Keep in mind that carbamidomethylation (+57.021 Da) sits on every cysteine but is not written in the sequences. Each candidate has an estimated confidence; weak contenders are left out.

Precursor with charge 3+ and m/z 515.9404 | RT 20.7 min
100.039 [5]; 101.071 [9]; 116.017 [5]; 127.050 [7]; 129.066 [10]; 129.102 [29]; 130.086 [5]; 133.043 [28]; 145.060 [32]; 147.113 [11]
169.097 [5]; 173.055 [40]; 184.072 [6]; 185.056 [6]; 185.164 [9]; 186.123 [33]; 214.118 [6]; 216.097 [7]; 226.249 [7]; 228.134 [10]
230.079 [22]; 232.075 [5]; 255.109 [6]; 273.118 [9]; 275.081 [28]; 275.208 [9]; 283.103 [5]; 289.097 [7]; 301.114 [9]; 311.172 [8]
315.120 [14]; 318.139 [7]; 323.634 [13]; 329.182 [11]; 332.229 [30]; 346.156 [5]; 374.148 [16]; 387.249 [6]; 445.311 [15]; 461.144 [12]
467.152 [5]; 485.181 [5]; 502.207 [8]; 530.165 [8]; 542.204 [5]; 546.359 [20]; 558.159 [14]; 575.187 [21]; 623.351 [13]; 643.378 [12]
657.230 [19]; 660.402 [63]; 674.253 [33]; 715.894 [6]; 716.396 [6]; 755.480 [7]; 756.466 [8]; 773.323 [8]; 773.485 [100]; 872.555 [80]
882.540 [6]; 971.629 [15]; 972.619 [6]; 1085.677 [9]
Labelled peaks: 773.485 (y7); 872.555 (y8); 660.402 (y6); 173.055 (b2); 186.123 (internal GK); 674.253 (b7); 145.060 (a2); 332.229 (y3); 129.102 (y1-H2O); 133.043 (immonium C(cam)); 275.081 (internal CN); 230.079 (b3); 575.187 (b6); 546.359 (y5); 657.230 (b7-NH3); 374.148 (internal CNV); 971.629 (y9); 445.311 (y4); 558.159 (b6-NH3); 623.351 (y11^2+); 643.378 (y6-NH3); 461.144 (b5); 329.182 (internal INT); 147.113 (y1); 129.066 (internal GA); 228.134 (internal IN); 1085.677 (y10); 301.114 (b4); 273.118 (a4); 275.208 (y2); 101.071 (internal GA-CO); 756.466 (y7-NH3); 773.323 (b8); 311.172 (internal INT-H2O); 216.097 (internal NT); 755.480 (y7-H2O); 289.097 (internal GAC); 716.396 (y14^2+ 13C); 214.118 (internal NV); 387.249 (y7^2+); 715.894 (y14^2+); 130.086 (y1-NH3); 232.075 (internal AC); 283.103 (b4-H2O)
Top candidate: N(deam)GGACNVVINTLGKK (high)
Modified residues: deamidation on N1
Chemical formula: C64H112N20O22S
Theoretical neutral mass: 1544.7981 Da
Mass error: +0.8 ppm
Intensity explained: 86%
Bonds covered: 14 of 14
Precursor neutral mass: 1544.799 Da
Residues the ladder does not order: none

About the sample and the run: For digestion, trypsin was used. Measured on Orbitrap Exploris 480.